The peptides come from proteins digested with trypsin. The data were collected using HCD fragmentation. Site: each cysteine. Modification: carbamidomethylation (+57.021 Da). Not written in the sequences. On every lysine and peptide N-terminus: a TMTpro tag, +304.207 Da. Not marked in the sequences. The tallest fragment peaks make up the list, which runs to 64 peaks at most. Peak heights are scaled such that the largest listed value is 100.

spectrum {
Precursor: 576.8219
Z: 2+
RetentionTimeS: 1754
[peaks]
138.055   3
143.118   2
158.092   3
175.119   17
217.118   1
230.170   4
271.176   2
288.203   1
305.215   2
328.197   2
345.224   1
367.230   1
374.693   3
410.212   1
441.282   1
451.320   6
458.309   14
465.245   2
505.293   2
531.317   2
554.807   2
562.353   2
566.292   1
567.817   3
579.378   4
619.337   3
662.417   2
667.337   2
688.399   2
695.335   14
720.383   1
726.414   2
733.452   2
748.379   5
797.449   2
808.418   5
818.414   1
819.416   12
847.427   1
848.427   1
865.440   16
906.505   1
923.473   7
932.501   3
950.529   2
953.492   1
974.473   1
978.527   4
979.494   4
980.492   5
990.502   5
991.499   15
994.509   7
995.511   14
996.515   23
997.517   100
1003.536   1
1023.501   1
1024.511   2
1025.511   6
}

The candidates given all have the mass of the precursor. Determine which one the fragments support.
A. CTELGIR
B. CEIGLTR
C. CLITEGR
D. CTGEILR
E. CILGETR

Option A.

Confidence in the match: 99%
Peak annotations: 158.092 is y(1)-NH3, 175.119 is y(1), 271.176 is y(2)-NH3, 288.203 is y(2), 305.215 is whole tag, 328.197 is y(3)-NH3, 345.224 is y(3), 441.282 is y(4)-NH3, 458.309 is y(4), 465.245 is b(1), 566.292 is b(2), 567.817 is precursor-H2O++, 667.337 is a(3), 688.399 is y(6), 695.335 is b(3), 808.418 is b(4), 847.427 is b(5)-H2O, 848.427 is b(5)-H2O isotope, 865.440 is b(5), 950.529 is a(6), 978.527 is b(6)